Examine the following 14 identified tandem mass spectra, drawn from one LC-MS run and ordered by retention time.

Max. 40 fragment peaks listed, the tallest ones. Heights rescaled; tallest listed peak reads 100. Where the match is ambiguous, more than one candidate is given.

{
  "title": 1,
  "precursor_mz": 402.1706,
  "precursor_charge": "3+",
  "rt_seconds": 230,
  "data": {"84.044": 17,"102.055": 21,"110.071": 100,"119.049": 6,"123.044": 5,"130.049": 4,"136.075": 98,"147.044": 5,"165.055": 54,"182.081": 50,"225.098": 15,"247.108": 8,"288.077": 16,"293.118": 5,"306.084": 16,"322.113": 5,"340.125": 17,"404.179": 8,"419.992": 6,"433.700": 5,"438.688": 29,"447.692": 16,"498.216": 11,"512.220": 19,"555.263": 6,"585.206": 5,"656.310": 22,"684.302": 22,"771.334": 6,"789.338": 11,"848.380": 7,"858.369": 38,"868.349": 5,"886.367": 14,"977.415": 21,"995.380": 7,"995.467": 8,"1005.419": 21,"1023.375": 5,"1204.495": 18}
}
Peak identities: 182.081 = y1, 225.098 = b2, 340.125 = b3, 404.179 = b7++, 447.692 = b8++, 512.220 = b9++, 322.113 = b3-H2O, 789.338 = b7-H2O, 438.688 = b8-H2O++, 1005.419 = b9-H2O, 1204.495 = prec, 84.044 = E-H2O immonium, 102.055 = E immonium, 110.071 = H immonium, 136.075 = Y immonium
Putative IDs: {"HSDHRSSSEY": "firm, 99%"}
Calculated monoisotopic mass: 1203.4905 Da; Precursor error: -0.4 ppm; Protein's organism: Homo sapiens; Neutral mass: 1203.490 Da

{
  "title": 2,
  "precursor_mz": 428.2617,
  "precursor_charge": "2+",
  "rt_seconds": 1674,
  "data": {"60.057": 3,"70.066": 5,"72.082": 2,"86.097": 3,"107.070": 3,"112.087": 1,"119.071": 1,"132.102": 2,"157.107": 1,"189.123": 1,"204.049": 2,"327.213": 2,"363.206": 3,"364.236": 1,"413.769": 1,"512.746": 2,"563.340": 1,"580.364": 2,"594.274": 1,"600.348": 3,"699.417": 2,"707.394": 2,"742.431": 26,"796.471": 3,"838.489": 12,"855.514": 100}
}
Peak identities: 132.102 = y1, 189.123 = y2, 600.348 = y6, 699.417 = y7, 327.213 = b3, 580.364 = b5, 563.340 = b5-NH3, 707.394 = b7-NH3, 855.514 = prec, 70.066 = P immonium, 72.082 = V immonium, 86.097 = L/I immonium, 112.087 = R-NH3 immonium
Putative IDs: {"RVAPRSGL": "good, 90%"}
Calculated monoisotopic mass: 854.5086 Da; Precursor error: +0.2 ppm; Protein's organism: Homo sapiens; Neutral mass: 854.509 Da

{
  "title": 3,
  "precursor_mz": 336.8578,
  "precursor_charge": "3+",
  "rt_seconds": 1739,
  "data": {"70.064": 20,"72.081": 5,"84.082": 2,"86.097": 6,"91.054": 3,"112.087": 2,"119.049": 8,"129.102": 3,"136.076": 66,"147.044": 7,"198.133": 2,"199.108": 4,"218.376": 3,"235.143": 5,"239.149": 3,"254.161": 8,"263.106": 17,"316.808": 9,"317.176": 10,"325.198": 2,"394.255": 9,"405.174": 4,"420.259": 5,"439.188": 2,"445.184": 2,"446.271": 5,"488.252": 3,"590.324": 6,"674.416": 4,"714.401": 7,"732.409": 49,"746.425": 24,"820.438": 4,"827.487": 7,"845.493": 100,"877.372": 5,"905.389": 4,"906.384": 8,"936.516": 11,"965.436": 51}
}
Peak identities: 446.271 = y4, 590.324 = y6, 746.425 = y7, 845.493 = y8, 827.487 = y8-H2O, 235.143 = a2, 72.081 = V immonium, 86.097 = L/I immonium, 112.087 = R-NH3 immonium, 136.076 = Y immonium
Putative IDs: {"YVRGSGTRL": "firm, 98%"}
Calculated monoisotopic mass: 1007.5512 Da; Precursor error: +0.3 ppm; Protein's organism: Homo sapiens; Neutral mass: 1007.552 Da

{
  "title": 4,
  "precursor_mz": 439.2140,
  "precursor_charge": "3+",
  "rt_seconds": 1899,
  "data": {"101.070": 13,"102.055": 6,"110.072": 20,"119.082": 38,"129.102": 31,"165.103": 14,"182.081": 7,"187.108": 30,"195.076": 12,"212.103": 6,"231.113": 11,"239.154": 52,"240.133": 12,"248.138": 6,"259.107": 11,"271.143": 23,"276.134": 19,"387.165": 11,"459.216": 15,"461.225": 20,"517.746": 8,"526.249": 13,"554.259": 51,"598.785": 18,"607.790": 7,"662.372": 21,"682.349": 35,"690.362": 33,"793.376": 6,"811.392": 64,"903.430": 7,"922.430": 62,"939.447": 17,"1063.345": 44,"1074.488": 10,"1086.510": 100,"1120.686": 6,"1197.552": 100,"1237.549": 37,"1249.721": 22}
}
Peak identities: 182.081 = y1, 554.259 = y4, 682.349 = y5, 811.392 = y6, 939.447 = y7, 1086.510 = y8, 607.790 = y9++, 793.376 = y6-H2O, 922.430 = y7-NH3, 461.225 = y7-H2O++, 1197.552 = y9-NH3, 598.785 = y9-H2O++, 212.103 = b2-H2O, 248.138 = QF-CO internal, 276.134 = QF internal, 101.070 = Q immonium, 102.055 = E immonium
Putative IDs: {"TQFQEKSREY": "firm, 99%"}
Calculated monoisotopic mass: 1314.6204 Da; Precursor error: -0.2 ppm; Protein's organism: Homo sapiens; Neutral mass: 1314.620 Da

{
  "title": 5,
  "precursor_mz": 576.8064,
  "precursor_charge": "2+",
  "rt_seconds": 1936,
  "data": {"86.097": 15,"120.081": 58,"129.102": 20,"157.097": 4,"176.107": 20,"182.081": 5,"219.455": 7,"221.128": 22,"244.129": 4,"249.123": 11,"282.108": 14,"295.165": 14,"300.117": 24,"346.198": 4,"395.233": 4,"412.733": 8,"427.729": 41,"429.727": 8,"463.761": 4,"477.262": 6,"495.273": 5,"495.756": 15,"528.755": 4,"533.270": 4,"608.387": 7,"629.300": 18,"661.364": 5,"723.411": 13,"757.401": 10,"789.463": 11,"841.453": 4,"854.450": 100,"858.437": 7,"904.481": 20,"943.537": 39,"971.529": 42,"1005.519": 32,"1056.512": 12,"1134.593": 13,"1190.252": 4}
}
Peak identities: 182.081 = y1, 295.165 = y2, 533.270 = y4, 661.364 = y5, 789.463 = y6, 395.233 = y6++, 904.481 = y7, 1005.519 = y8, 249.123 = b2, 858.437 = b7, 429.727 = b7++, 971.529 = b8, 477.262 = b8-H2O++, 221.128 = a2, 943.537 = a8, 244.129 = DK internal, 86.097 = L/I immonium, 120.081 = F immonium
Putative IDs: {"FTDKKTHLY": "firm, 99%"}
Calculated monoisotopic mass: 1151.5975 Da; Precursor error: +0.6 ppm; Protein's organism: Homo sapiens; Neutral mass: 1151.598 Da
Probable second peptide in the scan: PSDPKQYRY (2+), giving 300.117 = b3, 629.300 = y4, 757.401 = y5, 854.450 = y6, 1056.512 = y8

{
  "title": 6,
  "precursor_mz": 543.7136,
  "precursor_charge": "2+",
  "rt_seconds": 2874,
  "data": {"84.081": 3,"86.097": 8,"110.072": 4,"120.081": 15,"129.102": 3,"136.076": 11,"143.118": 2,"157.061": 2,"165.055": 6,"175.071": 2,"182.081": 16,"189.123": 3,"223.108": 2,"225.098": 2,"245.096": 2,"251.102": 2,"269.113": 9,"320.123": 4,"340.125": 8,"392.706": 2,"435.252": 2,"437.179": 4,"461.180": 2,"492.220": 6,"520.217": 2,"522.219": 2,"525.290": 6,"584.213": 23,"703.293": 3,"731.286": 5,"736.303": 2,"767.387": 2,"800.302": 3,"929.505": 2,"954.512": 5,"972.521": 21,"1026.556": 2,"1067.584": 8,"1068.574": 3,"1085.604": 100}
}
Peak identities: 182.081 = y1, 269.113 = y2, 225.098 = b2, 340.125 = b3, 437.179 = b4, 584.213 = b5, 731.286 = b6, 251.102 = y2-H2O, 520.217 = b5-CH4SO, 800.302 = b7-H2O, 110.072 = H immonium, 120.081 = F immonium, 136.076 = Y immonium
Putative IDs: {"HSDPM(ox)FSSY": "firm, 99%"}
Calculated monoisotopic mass: 1085.4124 Da; Precursor error: +0.2 ppm; Protein's organism: Homo sapiens; Neutral mass: 1085.413 Da

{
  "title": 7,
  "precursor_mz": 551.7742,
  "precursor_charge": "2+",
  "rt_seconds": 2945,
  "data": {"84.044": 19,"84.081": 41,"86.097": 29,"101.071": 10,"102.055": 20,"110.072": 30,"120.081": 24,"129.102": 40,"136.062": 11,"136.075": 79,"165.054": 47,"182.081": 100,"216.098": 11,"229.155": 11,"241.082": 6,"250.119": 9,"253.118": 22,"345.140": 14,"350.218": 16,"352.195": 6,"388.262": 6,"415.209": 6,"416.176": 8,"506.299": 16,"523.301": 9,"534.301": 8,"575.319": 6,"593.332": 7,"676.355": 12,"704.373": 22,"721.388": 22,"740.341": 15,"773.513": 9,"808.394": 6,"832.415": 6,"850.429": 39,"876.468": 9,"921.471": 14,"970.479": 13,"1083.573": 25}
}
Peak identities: 182.081 = y1, 253.118 = y2, 506.299 = b4, 593.332 = b5, 721.388 = b6, 850.429 = b7, 921.471 = b8, 575.319 = b5-H2O, 352.195 = b6-H2O++, 832.415 = b7-H2O, 216.098 = SQ internal, 345.140 = SQE internal, 416.176 = SQEA internal, 84.044 = E-H2O immonium, 84.081 = K-NH3 immonium, 86.097 = L/I immonium, 101.071 = Q immonium, 102.055 = E immonium, 136.075 = Y immonium
Putative IDs: {"KYTISQEAY": "firm, 99%"}
Calculated monoisotopic mass: 1101.5342 Da; Precursor error: -0.4 ppm; Protein's organism: Homo sapiens; Neutral mass: 1101.534 Da

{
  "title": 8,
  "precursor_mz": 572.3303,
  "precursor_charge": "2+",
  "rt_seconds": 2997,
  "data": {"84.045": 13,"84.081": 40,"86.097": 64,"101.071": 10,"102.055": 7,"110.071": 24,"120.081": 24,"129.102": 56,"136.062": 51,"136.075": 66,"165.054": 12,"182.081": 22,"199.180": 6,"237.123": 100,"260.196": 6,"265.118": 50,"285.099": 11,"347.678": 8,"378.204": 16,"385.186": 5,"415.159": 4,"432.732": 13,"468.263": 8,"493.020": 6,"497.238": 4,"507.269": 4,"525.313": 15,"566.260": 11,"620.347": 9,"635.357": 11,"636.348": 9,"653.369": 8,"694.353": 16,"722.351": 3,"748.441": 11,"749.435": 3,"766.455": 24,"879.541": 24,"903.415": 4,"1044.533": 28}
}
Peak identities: 260.196 = y2, 525.313 = y4, 653.369 = y5, 766.455 = y6, 879.541 = y7, 265.118 = b2, 378.204 = b3, 636.348 = y5-NH3, 749.435 = y6-NH3, 237.123 = a2, 507.269 = IQHQ internal, 84.045 = Q-NH3 immonium, 84.081 = K-NH3 immonium, 86.097 = L/I immonium, 101.071 = Q immonium, 110.071 = H immonium, 136.075 = Y immonium
Putative IDs: {"TYLIQHQKI": "firm, 99%"}
Calculated monoisotopic mass: 1142.6448 Da; Precursor error: +1.1 ppm; Protein's organism: Homo sapiens; Neutral mass: 1142.646 Da

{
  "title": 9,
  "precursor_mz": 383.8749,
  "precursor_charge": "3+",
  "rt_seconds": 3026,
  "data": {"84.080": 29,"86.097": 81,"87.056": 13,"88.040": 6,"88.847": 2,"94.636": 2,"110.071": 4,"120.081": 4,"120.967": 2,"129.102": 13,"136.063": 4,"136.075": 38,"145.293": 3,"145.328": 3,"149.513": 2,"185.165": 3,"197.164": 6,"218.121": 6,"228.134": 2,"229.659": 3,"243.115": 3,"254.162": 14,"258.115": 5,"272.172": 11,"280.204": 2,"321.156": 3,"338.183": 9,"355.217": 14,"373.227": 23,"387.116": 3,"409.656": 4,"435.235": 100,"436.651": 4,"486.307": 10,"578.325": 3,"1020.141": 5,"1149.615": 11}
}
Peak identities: 338.183 = y2, 435.235 = y3, 218.121 = y3++, 373.227 = b3, 486.307 = b4, 321.156 = y2-NH3, 243.115 = b2-NH3, 355.217 = b3-H2O, 1149.615 = prec, 228.134 = IN internal, 254.162 = PR internal, 84.080 = K-NH3 immonium, 86.097 = L/I immonium, 87.056 = N immonium, 88.040 = D immonium, 136.075 = Y immonium
Putative IDs: {"KMIINDPRY": "firm, 98%"}
Calculated monoisotopic mass: 1148.6012 Da; Precursor error: +1.4 ppm; Protein's organism: Homo sapiens; Neutral mass: 1148.603 Da

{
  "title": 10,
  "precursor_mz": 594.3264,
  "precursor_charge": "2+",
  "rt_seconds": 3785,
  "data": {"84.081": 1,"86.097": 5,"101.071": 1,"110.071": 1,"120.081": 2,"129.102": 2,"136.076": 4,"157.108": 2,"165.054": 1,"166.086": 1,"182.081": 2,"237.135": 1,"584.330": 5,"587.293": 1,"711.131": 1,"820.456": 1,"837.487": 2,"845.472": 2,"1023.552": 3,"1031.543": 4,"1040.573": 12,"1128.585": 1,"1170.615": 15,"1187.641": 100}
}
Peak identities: 166.086 = y1, 845.472 = y8, 1031.543 = y9, 584.330 = b5, 837.487 = b7, 587.293 = y5-NH3, 820.456 = b7-NH3, 1187.641 = prec, 86.097 = L/I immonium, 101.071 = Q immonium, 120.081 = F immonium
Putative IDs: {"RWAGLPRQGF": "good, 90%"}
Calculated monoisotopic mass: 1186.6360 Da; Precursor error: +1.9 ppm; Protein's organism: Homo sapiens; Neutral mass: 1186.638 Da

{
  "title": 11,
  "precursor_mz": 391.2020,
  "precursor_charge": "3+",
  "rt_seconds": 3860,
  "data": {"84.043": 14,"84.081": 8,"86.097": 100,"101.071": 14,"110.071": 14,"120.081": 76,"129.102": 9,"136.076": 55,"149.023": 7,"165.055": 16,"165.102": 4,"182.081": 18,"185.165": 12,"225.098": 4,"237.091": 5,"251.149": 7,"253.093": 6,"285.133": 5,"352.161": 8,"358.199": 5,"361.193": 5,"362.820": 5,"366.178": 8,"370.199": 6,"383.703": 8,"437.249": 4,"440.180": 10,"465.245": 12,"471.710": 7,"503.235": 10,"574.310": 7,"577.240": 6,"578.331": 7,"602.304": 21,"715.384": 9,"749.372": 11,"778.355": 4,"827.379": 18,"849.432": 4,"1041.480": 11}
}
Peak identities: 182.081 = y1, 465.245 = b4, 578.331 = b5, 715.384 = b6, 358.199 = b6++, 440.180 = y3-NH3, 577.240 = y4-NH3, 827.379 = y6-NH3, 471.710 = y7-NH3++, 1041.480 = y8-NH3, 185.165 = a2, 437.249 = a4, 225.098 = DH-CO internal, 251.149 = HI internal, 253.093 = DH internal, 285.133 = HF internal, 352.161 = VDH internal, 366.178 = DHI internal, 503.235 = DHIH internal, 84.043 = Q-NH3 immonium, 86.097 = L/I immonium, 101.071 = Q immonium, 110.071 = H immonium, 120.081 = F immonium, 136.076 = Y immonium
Putative IDs: {"IVDHIHFQY": "good, 95%"}
Calculated monoisotopic mass: 1170.5822 Da; Precursor error: +1.7 ppm; Protein's organism: Homo sapiens; Neutral mass: 1170.584 Da

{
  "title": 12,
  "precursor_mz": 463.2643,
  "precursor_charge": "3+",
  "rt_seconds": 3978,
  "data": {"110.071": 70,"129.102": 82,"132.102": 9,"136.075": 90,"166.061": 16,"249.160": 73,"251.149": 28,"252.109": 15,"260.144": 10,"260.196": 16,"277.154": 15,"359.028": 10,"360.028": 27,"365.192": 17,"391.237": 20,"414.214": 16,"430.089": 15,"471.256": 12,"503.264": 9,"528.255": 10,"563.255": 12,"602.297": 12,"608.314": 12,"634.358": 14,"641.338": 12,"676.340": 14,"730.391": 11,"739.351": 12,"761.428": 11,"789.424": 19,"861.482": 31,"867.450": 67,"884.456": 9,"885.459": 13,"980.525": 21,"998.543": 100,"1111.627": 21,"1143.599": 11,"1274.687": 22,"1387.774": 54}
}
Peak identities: 132.102 = y1, 260.196 = y2, 391.237 = y3, 634.358 = y5, 861.482 = y7, 998.543 = y8, 1111.627 = y9, 1274.687 = y10, 277.154 = b2, 641.338 = b5, 980.525 = b8-NH3, 249.160 = a2, 1387.774 = prec, 251.149 = IH internal, 252.109 = HN internal, 260.144 = MK internal, 365.192 = IHN internal, 414.214 = YIH internal, 471.256 = NIKD internal, 503.264 = KDMK internal, 528.255 = YIHN internal, 110.071 = H immonium, 136.075 = Y immonium
Putative IDs: {"IYIHNIKDMKL": "firm, 98%"}
Calculated monoisotopic mass: 1386.7693 Da; Precursor error: +1.2 ppm; Protein's organism: Homo sapiens; Neutral mass: 1386.771 Da

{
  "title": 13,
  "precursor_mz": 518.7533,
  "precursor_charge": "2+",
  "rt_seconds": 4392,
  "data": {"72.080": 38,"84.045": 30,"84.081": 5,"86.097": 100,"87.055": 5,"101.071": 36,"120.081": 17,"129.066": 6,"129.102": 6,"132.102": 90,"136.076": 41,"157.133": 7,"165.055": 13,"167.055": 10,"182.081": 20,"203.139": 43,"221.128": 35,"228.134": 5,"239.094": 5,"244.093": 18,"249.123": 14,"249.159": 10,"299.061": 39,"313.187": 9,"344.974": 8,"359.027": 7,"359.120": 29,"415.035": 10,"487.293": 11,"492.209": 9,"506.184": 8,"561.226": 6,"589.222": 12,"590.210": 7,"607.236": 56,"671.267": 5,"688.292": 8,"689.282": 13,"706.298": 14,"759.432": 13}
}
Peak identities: 132.102 = y1, 203.139 = y2, 249.123 = b2, 492.209 = b4, 607.236 = b5, 706.298 = b6, 313.187 = y3-H2O, 589.222 = b5-H2O, 590.210 = b5-NH3, 688.292 = b6-H2O, 689.282 = b6-NH3, 221.128 = a2, 228.134 = VQ internal, 244.093 = NE internal, 359.120 = NED internal, 506.184 = FNED internal, 72.080 = V immonium, 84.045 = E-H2O immonium, 86.097 = L/I immonium, 87.055 = N immonium, 101.071 = Q immonium, 120.081 = F immonium
Putative IDs: {"TFNEDVQAL": "firm, 99%"}
Calculated monoisotopic mass: 1035.4873 Da; Precursor error: +4.6 ppm; Protein's organism: Homo sapiens; Neutral mass: 1035.492 Da

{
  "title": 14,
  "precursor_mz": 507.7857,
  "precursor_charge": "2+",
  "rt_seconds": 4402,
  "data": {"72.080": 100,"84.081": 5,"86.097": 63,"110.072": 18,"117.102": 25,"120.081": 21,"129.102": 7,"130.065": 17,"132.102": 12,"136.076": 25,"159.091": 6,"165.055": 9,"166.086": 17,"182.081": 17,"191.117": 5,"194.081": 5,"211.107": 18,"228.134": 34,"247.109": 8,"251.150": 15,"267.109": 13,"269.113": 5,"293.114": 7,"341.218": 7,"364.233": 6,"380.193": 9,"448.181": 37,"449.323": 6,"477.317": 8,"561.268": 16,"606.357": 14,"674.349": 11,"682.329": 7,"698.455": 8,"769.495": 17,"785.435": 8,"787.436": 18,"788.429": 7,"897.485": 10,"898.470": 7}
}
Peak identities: 182.081 = y1, 448.181 = y3, 561.268 = y4, 674.349 = y5, 787.436 = y6, 228.134 = b2, 341.218 = b3, 293.114 = y2-H2O, 897.485 = y7-H2O, 898.470 = y7-NH3, 211.107 = b2-NH3, 251.150 = LH internal, 267.109 = HE internal, 364.233 = ILH internal, 380.193 = LHE internal, 477.317 = LILH internal, 72.080 = V immonium, 86.097 = L/I immonium, 110.072 = H immonium, 136.076 = Y immonium
Putative IDs: {"VQLILHEY": "firm, 99%"}
Calculated monoisotopic mass: 1013.5546 Da; Precursor error: +2.2 ppm; Protein's organism: Homo sapiens; Neutral mass: 1013.557 Da

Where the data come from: Species of origin: Homo sapiens. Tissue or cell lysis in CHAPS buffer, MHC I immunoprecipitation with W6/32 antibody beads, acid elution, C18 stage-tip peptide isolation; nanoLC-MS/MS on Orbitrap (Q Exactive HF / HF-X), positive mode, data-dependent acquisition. The sample: extract: MHC class I immunoprecipitated peptides. The experiment did not involve protease digestion of the sample.